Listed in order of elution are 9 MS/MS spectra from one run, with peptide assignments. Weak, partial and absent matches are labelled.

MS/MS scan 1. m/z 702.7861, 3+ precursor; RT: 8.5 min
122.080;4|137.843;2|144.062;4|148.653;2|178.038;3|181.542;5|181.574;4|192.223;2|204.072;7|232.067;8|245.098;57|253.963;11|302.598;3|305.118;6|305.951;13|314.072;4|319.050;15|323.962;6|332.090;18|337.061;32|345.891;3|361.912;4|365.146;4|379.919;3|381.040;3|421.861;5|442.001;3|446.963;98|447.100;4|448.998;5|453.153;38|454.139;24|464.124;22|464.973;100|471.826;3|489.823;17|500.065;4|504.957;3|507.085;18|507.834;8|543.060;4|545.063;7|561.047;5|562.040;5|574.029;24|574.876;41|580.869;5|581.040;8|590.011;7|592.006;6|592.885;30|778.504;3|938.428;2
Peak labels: -
Assignment: unassigned

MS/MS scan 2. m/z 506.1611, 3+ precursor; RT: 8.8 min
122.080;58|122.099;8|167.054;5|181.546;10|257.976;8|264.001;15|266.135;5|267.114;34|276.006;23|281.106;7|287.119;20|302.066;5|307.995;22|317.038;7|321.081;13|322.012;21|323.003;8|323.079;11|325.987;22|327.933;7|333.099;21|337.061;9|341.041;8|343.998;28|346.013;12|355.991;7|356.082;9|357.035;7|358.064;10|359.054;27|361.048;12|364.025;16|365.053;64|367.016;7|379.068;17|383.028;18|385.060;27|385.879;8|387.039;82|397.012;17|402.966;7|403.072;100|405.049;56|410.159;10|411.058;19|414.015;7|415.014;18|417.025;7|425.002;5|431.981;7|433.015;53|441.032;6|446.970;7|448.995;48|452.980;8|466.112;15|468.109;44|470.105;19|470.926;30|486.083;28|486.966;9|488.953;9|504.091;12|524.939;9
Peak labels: -
Assignment: unknown

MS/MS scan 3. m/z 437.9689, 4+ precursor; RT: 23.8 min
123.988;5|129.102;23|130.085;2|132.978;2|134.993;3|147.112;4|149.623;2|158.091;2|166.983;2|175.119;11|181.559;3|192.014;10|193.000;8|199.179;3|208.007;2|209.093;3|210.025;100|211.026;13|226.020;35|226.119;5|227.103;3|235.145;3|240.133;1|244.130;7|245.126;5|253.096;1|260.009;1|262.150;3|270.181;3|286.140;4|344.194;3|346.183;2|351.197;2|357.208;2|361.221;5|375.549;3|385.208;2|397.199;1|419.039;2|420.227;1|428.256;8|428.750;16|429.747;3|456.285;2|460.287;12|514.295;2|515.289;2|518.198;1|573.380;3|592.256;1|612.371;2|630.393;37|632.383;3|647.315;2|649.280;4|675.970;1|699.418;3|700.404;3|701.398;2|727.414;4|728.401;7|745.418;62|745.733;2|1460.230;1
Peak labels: -
Assignment: no confident match

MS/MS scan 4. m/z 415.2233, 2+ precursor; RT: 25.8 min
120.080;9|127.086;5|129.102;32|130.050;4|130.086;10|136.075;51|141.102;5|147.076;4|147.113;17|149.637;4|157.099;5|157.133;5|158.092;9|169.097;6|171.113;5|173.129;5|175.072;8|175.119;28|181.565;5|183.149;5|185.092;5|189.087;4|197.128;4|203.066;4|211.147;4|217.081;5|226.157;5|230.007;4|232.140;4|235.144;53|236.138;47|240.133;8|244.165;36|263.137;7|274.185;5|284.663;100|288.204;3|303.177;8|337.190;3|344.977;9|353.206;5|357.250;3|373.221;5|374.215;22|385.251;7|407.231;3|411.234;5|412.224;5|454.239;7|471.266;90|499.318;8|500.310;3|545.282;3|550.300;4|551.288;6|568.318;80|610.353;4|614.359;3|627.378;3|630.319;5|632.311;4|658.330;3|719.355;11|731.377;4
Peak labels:
244.165: y2
129.102: y1-H2O
147.113: y1
130.086: y1-NH3
499.318: y5
175.072: a2
610.353: y6-NH3
203.066: b2
627.378: y6
357.250: y3
Assignment: DSQAALPK
ID confidence: medium, 70%

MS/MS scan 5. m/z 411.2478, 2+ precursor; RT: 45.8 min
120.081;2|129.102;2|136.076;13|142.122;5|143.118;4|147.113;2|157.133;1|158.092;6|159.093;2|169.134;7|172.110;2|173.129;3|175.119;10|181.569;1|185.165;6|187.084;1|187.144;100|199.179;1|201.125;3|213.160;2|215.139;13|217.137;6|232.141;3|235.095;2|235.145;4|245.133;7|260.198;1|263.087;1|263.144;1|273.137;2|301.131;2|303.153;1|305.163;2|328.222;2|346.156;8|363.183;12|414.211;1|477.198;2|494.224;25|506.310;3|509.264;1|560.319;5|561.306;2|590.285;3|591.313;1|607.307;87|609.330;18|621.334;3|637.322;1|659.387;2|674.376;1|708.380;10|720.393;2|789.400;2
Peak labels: -
Assignment: unidentified
Some peaks fit a peptide that may have been co-isolated: TILMMGR (2+, m/z 411.22): y1 175.119, b2 215.139, y2 232.141, b3 328.222, y3 363.183, y4 494.224, y5 607.307, y6 720.393

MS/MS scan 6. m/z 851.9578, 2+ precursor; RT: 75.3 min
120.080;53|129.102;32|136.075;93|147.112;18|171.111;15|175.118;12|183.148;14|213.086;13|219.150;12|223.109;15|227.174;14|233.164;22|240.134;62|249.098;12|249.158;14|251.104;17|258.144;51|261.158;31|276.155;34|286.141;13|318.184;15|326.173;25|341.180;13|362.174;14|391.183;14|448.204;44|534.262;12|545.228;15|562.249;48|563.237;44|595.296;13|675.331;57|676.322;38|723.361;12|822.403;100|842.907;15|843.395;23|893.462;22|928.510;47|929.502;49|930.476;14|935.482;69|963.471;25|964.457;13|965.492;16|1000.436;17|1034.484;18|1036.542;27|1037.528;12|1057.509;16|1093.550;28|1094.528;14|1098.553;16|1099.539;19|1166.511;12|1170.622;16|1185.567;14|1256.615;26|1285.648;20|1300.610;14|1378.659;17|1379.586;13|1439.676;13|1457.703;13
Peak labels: -
Assignment: unassigned

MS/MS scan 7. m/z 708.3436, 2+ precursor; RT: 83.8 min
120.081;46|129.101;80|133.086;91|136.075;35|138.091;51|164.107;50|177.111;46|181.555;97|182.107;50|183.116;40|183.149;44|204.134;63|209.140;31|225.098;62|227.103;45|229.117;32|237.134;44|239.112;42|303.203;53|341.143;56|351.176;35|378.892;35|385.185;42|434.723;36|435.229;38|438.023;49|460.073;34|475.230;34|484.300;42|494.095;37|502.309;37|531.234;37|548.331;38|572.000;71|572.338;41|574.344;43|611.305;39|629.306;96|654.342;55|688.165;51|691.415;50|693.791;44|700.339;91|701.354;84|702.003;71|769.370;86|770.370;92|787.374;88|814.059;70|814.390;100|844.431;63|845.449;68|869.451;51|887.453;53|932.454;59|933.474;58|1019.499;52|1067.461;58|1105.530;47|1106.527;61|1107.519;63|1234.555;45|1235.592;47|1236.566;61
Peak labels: -
Assignment: no confident match
Some peaks fit a peptide that may have been co-isolated: HTFSGVASVESSSGEAFHVGK (3+, m/z 707.34): y2 204.134, b2 239.112, y3 303.203, b6 629.306, b7 700.339, b8 787.374, y8 844.431, y11 1105.530

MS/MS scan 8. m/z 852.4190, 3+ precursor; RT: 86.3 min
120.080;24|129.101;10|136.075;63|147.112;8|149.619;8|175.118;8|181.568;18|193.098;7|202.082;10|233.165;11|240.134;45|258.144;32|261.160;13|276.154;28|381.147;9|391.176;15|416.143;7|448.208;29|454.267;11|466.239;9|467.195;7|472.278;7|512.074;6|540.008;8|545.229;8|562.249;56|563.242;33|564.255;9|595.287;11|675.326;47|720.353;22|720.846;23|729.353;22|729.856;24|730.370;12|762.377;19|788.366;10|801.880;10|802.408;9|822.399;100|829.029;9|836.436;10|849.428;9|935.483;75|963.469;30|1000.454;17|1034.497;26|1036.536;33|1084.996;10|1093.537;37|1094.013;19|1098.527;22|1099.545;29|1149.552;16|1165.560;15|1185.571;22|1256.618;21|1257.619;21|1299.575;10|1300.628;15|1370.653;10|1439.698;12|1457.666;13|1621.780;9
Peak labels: -
Assignment: no peptide assigned

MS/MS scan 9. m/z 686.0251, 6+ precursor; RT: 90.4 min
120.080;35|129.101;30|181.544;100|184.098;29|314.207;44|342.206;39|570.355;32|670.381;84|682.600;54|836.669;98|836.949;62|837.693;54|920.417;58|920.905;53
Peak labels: -
Assignment: no confident match

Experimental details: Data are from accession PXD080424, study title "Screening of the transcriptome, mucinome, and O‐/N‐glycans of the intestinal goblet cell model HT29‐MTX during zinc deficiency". Taxonomy: Homo sapiens. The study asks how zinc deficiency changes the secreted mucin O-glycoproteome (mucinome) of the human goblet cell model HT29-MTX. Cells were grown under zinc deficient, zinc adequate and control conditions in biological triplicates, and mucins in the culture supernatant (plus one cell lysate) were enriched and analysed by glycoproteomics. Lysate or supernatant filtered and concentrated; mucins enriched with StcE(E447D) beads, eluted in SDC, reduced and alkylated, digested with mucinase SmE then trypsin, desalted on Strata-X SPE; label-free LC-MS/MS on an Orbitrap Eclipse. The proteins underwent trypsin digestion. Instrument: Orbitrap Eclipse; fragmentation: HCD.